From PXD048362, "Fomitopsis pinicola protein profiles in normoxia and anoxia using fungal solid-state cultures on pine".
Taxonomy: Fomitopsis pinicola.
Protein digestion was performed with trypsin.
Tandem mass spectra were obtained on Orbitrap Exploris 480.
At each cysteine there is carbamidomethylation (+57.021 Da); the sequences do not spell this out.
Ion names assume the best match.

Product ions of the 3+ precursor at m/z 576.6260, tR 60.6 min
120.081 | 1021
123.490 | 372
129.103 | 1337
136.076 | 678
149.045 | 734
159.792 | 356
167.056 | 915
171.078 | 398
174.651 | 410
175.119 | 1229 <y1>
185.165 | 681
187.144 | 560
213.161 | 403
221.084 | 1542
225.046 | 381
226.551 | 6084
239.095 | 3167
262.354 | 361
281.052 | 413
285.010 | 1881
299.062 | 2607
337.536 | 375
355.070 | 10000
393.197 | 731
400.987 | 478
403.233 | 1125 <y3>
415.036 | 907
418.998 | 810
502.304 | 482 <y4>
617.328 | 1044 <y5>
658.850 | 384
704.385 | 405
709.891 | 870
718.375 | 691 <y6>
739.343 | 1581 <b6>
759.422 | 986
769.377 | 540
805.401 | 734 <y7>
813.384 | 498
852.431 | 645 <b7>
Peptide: MIDHLEIASTDVIDR (0.99)
Modified residues: none; Elemental formula: C73H122N20O26S; Calculated monoisotopic mass: 1726.8560 Da; Mass error: +0.1 ppm; Protein: Nuclear protein localization protein 4 (FOMPIDRAFT_1028149, S8G259); Position in protein: 232-246; Precursor neutral mass: 1726.856 Da; Order not fixed by the main ion series: M1-E6, I13-D14